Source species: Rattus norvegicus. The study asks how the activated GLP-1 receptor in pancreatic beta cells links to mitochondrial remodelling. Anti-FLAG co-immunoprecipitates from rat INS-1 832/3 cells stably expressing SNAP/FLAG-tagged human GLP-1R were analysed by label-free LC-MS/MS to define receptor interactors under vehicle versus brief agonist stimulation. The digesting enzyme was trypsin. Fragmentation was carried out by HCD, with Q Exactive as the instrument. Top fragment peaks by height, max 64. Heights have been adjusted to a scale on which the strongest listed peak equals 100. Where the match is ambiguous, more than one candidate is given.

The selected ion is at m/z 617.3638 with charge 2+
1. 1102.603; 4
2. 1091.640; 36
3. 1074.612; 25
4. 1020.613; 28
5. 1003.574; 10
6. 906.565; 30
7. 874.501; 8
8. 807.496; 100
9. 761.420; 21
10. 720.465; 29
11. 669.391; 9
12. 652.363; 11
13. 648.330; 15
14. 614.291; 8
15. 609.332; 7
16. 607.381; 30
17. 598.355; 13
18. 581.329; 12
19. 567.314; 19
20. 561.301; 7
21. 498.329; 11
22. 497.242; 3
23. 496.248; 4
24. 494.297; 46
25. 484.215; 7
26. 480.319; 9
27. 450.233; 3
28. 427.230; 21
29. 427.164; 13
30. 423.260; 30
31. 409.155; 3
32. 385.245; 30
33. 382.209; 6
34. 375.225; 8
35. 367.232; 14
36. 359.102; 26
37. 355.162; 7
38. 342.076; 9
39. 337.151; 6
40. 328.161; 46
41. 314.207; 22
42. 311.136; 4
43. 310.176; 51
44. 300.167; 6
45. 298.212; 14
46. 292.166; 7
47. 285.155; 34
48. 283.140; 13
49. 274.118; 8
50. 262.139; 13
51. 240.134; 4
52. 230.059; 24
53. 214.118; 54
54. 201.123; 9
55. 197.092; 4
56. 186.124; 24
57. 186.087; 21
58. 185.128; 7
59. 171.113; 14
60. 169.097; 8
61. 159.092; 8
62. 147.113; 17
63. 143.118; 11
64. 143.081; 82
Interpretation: (carb)-VANVSLLALYK
How sure: 85%
Close rivals: none in contention
Modified residues: carbamylation on the N-terminus; Molecular formula: C57H96N14O16; Theoretical neutral mass: 1232.7129 Da; Error: +0.1 ppm; Observed mass: 1232.713 Da; Order not fixed by the main ion series: none
Fragment assignments: b1 143.081, y1 147.113, internal-LA 185.128, internal-AN 186.087, a2 186.124, internal-SL 201.123, b2 214.118, internal-ANV 285.155, y2-H2O 292.166, internal-LLA 298.212, a3 300.167, y2 310.176, b3-NH3 311.136, internal-SLL 314.207, b3 328.161, internal-SLLA 385.245, y3 423.260, b4 427.230, y4 494.297, b5-H2O 496.248, y5 607.381, b6-H2O 609.332, y6 720.465, y7 807.496, y8 906.565, y9-NH3 1003.574, y9 1020.613, y10-NH3 1074.612, y10 1091.640